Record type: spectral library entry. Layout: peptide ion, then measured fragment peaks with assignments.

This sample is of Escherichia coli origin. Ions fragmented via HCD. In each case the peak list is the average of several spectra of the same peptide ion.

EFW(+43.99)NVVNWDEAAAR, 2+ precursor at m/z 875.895
	124.499 / 41
	124.509 / 47
	124.519 / 51
	124.528 / 67
	124.540 / 40
	124.544 / 21
	124.549 / 39
	124.556 / 31
	124.566 / 20
	136.076 / 20
	175.119 / 28 "y(1)"
	203.082 / 18
	231.113 / 54
	248.139 / 19
	249.123 / 100 "a(2)"
	301.789 / 42
	317.124 / 20
	328.113 / 41
	345.119 / 47
	416.191 / 32
	427.182 / 33
	441.197 / 42
	444.187 / 40 "int(W(+43.99)NV)"
	512.271 / 40
	517.272 / 25 "y(5)"
	532.281 / 19
	540.266 / 48
	572.239 / 33
	595.308 / 20
	615.364 / 54
	632.301 / 22 "y(6)"
	671.307 / 29
	744.403 / 21
	818.377 / 26 "y(7)"
	857.491 / 35
	932.421 / 62 "y(8)"
	1031.489 / 88 "y(9)"
	1095.508 / 36
	1208.594 / 25
	1474.670 / 65 "y(12)"
Confidence: firm

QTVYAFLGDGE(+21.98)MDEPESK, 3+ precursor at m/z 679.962
	115.087 / 15
	120.081 / 60 "imm F"
	129.102 / 30 "y(1)-H2O"
	130.087 / 14 "y(1)-NH3"
	136.076 / 100 "imm Y"
	140.071 / 14
	147.113 / 32 "y(1)"
	157.134 / 14
	184.108 / 19
	185.092 / 21
	212.103 / 32 "b(2)-H2O"
	217.137 / 32
	226.119 / 29
	230.113 / 15 "b(2)"
	233.165 / 14
	234.145 / 65 "y(2)"
	235.107 / 14 "int(YA)"
	235.144 / 13 "y(2) isotope"
	311.170 / 15 "b(3)-H2O"
	359.203 / 23
	460.239 / 47 "y(4)"
	545.271 / 18 "b(5)-H2O"
	571.271 / 14 "y(5)-H2O"
	572.315 / 33
	589.280 / 14 "y(5)"
	664.769 / 15 "y(12)^2"
	673.958 / 23 "precursor-H2O^3"
	692.341 / 17 "b(6)-H2O"
	735.377 / 62
	738.299 / 18 "y(13)^2"
	773.819 / 26 "y(14)^2"
	799.440 / 17
	848.461 / 45
	851.424 / 54
	855.350 / 22 "y(15)^2"
	961.546 / 18
	969.536 / 19
	1076.536 / 31
	1116.604 / 18
	1215.442 / 39 "y(11)"
Confidence: firm

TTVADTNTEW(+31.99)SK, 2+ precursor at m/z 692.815
	96.395 / 15
	110.071 / 31
	112.076 / 15
	129.102 / 44 "y(1)-H2O"
	130.086 / 72 "y(1)-NH3"
	141.066 / 12
	143.118 / 18 "int(VA-CO)"
	147.113 / 15 "y(1)"
	157.097 / 29
	159.077 / 8
	171.113 / 14 "int(VA)"
	173.128 / 23 "int(TV-CO)"
	175.107 / 57 "a(2)"
	185.092 / 100 "b(2)-H2O"
	198.087 / 8
	201.123 / 12 "int(TV)"
	203.102 / 60 "b(2)"
	212.139 / 9
	216.134 / 10 "y(2)-H2O"
	217.081 / 7 "int(DT)"
	226.118 / 7
	231.097 / 13 "int(TE)"
	234.145 / 66 "y(2)"
	240.134 / 8
	272.124 / 9
	284.160 / 54 "b(3)-H2O"
	286.140 / 7 "int(VAD)"
	299.134 / 7
	302.170 / 8 "b(3)"
	414.161 / 6
	434.204 / 11 "y(3)-H2O"
	452.213 / 9 "y(3)"
	682.300 / 6 "y(5)"
	796.343 / 7 "y(6)"
	897.394 / 15 "y(7)"
	994.403 / 7 "y(8)-H2O"
	1012.422 / 21 "y(8)"
	1065.444 / 11 "y(9)-H2O"
	1083.459 / 33 "y(9)"
	1182.530 / 14 "y(10)"
Confidence: firm

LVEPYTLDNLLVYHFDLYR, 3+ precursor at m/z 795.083
	110.072 / 23 "imm H"
	120.081 / 19 "imm F"
	129.103 / 9
	136.076 / 67 "imm Y"
	141.103 / 11
	169.098 / 22
	175.120 / 23 "y(1)"
	181.098 / 10
	183.150 / 10
	185.165 / 100 "a(2)"
	187.145 / 10 "int(TL-CO)"
	209.093 / 9
	213.160 / 62 "b(2)"
	215.140 / 9 "int(TL)"
	233.129 / 27 "int(PY-CO)"
	237.124 / 10
	237.135 / 12
	261.124 / 15 "int(PY)"
	344.162 / 11 "int(PYT-H2O)"
	362.172 / 13 "int(PYT)"
	400.198 / 9 "int(VYH)"
	451.268 / 18 "y(3)"
	455.194 / 11
	628.312 / 9
	688.414 / 12
	713.363 / 17 "y(5)"
	742.354 / 9
	784.403 / 11 "y(12)^2"
	850.424 / 29 "y(6)"
	891.466 / 11 "y(14)^2"
	900.496 / 26
	901.500 / 27
	912.550 / 10
	1013.486 / 54 "y(7)"
	1021.525 / 12 "y(16)^2"
	1112.556 / 35 "y(8)"
	1225.639 / 30 "y(9)"
	1452.770 / 10 "y(11)"
	1453.767 / 10 "y(11) isotope"
	1567.790 / 10 "y(12)"
Confidence: firm